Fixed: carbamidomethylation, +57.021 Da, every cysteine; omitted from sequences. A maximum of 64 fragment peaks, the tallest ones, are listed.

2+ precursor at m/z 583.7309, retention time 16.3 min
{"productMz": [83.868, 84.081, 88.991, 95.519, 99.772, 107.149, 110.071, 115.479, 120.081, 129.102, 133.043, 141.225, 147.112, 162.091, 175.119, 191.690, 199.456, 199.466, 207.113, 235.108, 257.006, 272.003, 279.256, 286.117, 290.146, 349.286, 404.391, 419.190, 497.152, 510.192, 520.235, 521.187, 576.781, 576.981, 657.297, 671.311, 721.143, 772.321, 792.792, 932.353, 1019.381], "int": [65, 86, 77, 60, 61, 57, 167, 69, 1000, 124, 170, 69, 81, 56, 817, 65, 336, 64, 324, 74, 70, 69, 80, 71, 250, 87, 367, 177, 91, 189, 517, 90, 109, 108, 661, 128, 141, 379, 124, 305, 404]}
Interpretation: FSCDHTEDR (very high)
Mods: only the fixed ones | Formula: C46H67N15O19S | Calculated monoisotopic mass: 1165.4458 Da | Precursor mass error: +1.2 ppm | Explained intensity: 66% | Backbone bonds with an ion: 8 of 8 | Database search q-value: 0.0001 | Species: Schistosoma mansoni | Measured neutral mass: 1165.447 Da | Order not fixed by the main ion series: none
Fragment annotation: 120.081: imm. F, 175.119: y_1, 657.297: y_5, 520.235: y_4, 1019.381: y_8, 772.321: y_6, 207.113: a_2, 932.353: y_7, 290.146: y_2, 510.192: y_8(2+), 419.190: y_3, 133.043: imm. C(cam), 110.071: imm. H, 235.108: b_2

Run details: This sample is of Schistosoma mansoni origin. Sample conditions: material: esophageal fragment; time: adult, 45 days after mouse infection. The digesting enzyme was trypsin.